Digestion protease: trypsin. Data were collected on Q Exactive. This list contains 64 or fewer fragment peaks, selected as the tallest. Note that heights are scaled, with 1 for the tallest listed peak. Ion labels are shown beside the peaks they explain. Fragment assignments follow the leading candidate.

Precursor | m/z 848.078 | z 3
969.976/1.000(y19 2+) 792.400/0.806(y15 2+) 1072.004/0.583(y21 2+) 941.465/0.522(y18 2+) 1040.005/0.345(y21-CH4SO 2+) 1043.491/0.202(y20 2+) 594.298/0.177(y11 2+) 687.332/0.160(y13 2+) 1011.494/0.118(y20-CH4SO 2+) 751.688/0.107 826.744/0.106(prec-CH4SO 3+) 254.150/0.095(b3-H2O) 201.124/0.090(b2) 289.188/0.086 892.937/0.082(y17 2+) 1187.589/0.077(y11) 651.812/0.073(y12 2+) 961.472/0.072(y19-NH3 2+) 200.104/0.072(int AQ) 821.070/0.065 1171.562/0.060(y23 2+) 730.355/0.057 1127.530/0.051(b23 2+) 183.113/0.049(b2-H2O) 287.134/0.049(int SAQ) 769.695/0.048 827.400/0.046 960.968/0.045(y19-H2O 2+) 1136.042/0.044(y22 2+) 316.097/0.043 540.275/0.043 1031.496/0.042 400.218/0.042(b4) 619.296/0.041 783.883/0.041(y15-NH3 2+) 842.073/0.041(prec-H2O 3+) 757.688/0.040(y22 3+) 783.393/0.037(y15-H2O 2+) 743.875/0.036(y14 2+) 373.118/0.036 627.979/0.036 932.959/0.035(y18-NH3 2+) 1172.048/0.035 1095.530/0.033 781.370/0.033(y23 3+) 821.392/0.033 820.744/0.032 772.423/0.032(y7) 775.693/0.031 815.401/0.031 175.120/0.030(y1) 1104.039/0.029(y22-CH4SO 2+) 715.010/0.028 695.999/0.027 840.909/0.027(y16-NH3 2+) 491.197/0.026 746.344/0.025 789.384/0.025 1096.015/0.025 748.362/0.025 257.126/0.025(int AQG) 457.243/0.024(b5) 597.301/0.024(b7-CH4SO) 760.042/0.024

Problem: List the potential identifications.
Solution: LSAQGM[+15.9949]GPSNPIADNATEAGRAQNR [confident]